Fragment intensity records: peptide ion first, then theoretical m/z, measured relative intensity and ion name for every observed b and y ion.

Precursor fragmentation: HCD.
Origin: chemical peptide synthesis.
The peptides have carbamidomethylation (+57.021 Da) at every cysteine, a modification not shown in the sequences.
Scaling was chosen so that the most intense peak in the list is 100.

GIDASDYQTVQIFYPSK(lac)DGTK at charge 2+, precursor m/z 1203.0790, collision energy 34
147.113	6	y1
171.113	7	b2
286.140	16	b3
305.182	10	y3
357.177	8	b4
420.209	10	y4
444.209	6	b5
620.325	6	y5
707.357	12	y6
722.299	7	b7
804.410	100	y7
951.405	6	b9
967.473	37	y8
1114.542	31	y9
1227.626	22	y10
1355.684	15	y11
1555.800	7	y13

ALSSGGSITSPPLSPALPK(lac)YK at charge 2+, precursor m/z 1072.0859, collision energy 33
147.113	2	y1
185.128	5	b2
272.160	2	b3
310.176	6	y2
359.193	3	b4
416.214	3	b5
473.235	2	b6
510.292	4	y3
560.267	7	b7
607.345	90	y4
641.874	10	y11++
673.352	2	b8
720.429	10	y5
774.399	3	b9
791.466	2	y6
861.431	2	b10
864.483	4	y16++
888.519	43	y7
958.484	1	b11
975.551	17	y8
1088.635	2	y9
1185.688	12	y10
1282.741	100	y11
1369.773	18	y12
1470.820	17	y13
1583.904	3	y14
1670.936	1	y15

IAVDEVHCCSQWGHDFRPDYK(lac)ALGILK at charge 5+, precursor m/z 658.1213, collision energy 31
147.113	79	y1
185.128	89	b2
187.144	5	y3++
260.197	97	y2
284.197	5	b3
399.224	100	b4
430.302	4	y4
489.305	1	y8++
543.386	2	y5
582.318	5	y14+++
601.325	10	y15+++
614.424	3	y6
663.351	8	y16+++
673.396	2	y11++
746.930	26	y12++
804.443	13	y13++
814.540	5	y7
840.356	3	b14++
872.973	26	y14++
901.483	36	y15++
977.603	15	y8
994.523	19	y16++
1001.801	15	y24+++
1034.823	2	y25+++
1330.628	1	y21++

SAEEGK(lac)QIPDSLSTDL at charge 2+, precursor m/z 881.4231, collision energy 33
132.102	8	y1
159.076	15	b2
247.129	41	y2
288.119	15	b3
348.177	15	y3
417.162	14	b4
435.209	14	y4
474.183	8	b5
548.293	3	y5
607.780	2	b11++
635.325	2	y6
674.299	27	b6
802.358	47	b7
847.404	100	y8
915.442	62	b8
960.488	15	y9
1214.554	8	b11
1327.638	2	b12

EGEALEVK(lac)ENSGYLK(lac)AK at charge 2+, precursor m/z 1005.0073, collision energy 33
147.113	13	y1
187.071	13	b2
218.150	25	y2
316.114	32	b3
387.151	13	b4
418.266	44	y3
500.235	15	b5
531.350	32	y4
629.278	19	b6
728.346	14	b7
751.435	36	y6
838.467	23	y7
952.510	43	y8
1081.552	63	y9
1281.668	100	y10
1380.737	51	y11
1509.780	53	y12
1622.864	23	y13

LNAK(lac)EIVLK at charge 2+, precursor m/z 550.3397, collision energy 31
147.113	100	y1
228.134	79	b2
260.197	60	y2
299.171	31	b3
359.265	32	y3
401.258	11	y6++
436.776	8	y7++
472.349	18	y4
493.798	5	y8++
601.392	49	y5
628.330	15	b5
741.414	5	b6
801.508	35	y6
872.545	89	y7
953.567	1	b8
986.588	43	y8

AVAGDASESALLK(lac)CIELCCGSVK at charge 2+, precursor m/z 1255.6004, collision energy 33
147.113	62	y1
171.113	100	b2
242.150	51	b3
333.213	29	y3
390.235	79	y4
414.198	61	b5
485.235	59	b6
788.342	45	b9
859.379	71	b10
972.463	42	b11
1220.082	28	y22++
1800.905	63	b17

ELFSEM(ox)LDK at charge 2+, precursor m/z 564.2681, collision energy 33
147.113	24	y1
243.134	21	b2
262.140	19	y2
375.224	19	y3
522.259	25	y4
651.302	31	y5
738.334	100	y6
885.402	72	y7

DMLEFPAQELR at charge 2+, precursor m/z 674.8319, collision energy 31
175.119	18	y1
247.075	75	b2
288.203	8	y2
357.201	14	y6++
360.159	28	b3
417.246	4	y3
430.735	7	y7++
489.201	13	b4
545.304	4	y4
616.341	5	y5
636.270	2	b5
713.394	100	y6
860.462	52	y7
989.505	39	y8
1102.589	11	y9
1233.630	1	y10

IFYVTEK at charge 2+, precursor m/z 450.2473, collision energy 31
147.113	25	y1
261.160	22	b2
276.155	15	y2
377.203	43	y3
393.705	2	y6++
424.223	1	b3
476.271	28	y4
624.339	2	b5
639.335	100	y5
786.403	60	y6

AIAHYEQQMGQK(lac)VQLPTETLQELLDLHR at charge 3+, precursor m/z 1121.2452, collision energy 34
175.119	19	y1
185.128	2	b2
312.178	10	y2
393.224	8	b4
425.262	34	y3
471.227	5	b8++
540.289	16	y4
556.288	8	b5
565.258	3	b10++
629.288	2	b11++
653.373	8	y5
685.330	8	b6
729.346	35	b12++
734.394	4	y12++
766.457	14	y6
778.880	4	b13++
782.920	13	y13++
813.389	17	b7
839.462	3	y14++
895.500	15	y7
899.451	5	b15++
941.448	24	b8
1023.558	16	y8
1072.488	22	b9
1129.510	9	b10
1136.642	13	y9
1237.690	20	y10
1257.568	38	b11
1366.733	5	y11
1457.684	14	b12
1467.780	10	y12
1556.753	10	b13
1564.833	100	y13
1677.917	14	y14
1684.811	7	b14
1797.895	7	b15
1805.976	6	y15

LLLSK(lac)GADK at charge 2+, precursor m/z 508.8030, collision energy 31
147.113	4	y1
227.175	52	b2
262.140	4	y2
295.661	1	y5++
314.207	1	b5++
333.177	2	y3
339.177	1	y6++
340.259	2	b3
390.198	14	y4
395.719	9	y7++
427.292	1	b4
452.261	2	y8++
590.314	10	y5
627.408	1	b5
677.346	53	y6
790.430	100	y7
903.515	17	y8

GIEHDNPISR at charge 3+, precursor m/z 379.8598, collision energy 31
171.113	25	b2
175.119	49	y1
219.111	13	b4++
236.648	27	y4++
262.151	100	y2
293.669	2	y5++
300.155	18	b3
382.172	1	b7++
419.712	8	y7++
437.214	2	b4
472.288	46	y4
484.233	13	y8++
552.241	12	b5
586.331	6	y5
666.284	32	b6
701.358	29	y6

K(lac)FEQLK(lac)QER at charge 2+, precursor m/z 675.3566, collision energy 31
175.119	24	y1
304.162	18	y2
316.672	1	y4++
348.192	37	b2
373.214	2	y5++
432.220	31	y3
437.243	1	y6++
477.234	31	b3
501.764	1	y7++
605.293	9	b4
632.336	45	y4
718.377	6	b5
745.420	34	y5
873.479	41	y6
918.493	1	b6
1002.521	100	y7
1149.590	37	y8
1175.594	1	b8